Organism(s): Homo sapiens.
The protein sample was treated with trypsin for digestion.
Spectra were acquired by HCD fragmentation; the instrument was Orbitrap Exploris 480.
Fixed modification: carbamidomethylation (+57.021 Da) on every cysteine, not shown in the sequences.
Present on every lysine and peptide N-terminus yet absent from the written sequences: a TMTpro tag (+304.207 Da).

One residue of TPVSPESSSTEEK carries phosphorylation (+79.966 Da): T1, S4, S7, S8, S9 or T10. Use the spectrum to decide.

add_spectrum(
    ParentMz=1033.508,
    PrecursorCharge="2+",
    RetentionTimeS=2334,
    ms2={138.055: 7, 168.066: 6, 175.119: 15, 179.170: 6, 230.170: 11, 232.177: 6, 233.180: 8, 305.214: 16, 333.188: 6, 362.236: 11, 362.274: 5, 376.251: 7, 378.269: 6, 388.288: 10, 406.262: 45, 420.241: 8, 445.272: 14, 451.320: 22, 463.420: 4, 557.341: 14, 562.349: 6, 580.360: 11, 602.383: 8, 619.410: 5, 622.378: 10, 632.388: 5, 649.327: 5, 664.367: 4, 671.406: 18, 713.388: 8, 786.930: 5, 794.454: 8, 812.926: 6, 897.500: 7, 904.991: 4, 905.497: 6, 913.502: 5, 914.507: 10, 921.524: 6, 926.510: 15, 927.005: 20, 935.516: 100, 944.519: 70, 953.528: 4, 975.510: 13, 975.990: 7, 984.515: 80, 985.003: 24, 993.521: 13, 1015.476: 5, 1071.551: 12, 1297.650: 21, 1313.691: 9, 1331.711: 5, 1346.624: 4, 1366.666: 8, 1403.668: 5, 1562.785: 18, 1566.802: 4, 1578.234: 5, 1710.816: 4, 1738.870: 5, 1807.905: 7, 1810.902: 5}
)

b1 at 406.262 and b3 at 602.383 will fit S4 but will not fit T1. S4 accounts for y9++ at 649.327 and y9 at 1297.650, which S7 cannot do. Fits S4, not S8: y9++ at 649.327 and y9 at 1297.650. The modification is placed on S4, which gives TPVS(+79.97)PESSSTEEK.

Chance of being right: 99%
Annotated peaks: 305.214 (tag ion), 378.269 (a1), 406.262 (b1), 451.320 (y1), 562.349 (y2-H2O), 580.360 (y2), 602.383 (b3), 649.327 (y9++), 671.406 (b4-H3PO4), 984.515 (y6), 1071.551 (y7), 1297.650 (y9), 1366.666 (y10-H3PO4), 1562.785 (y12-H3PO4)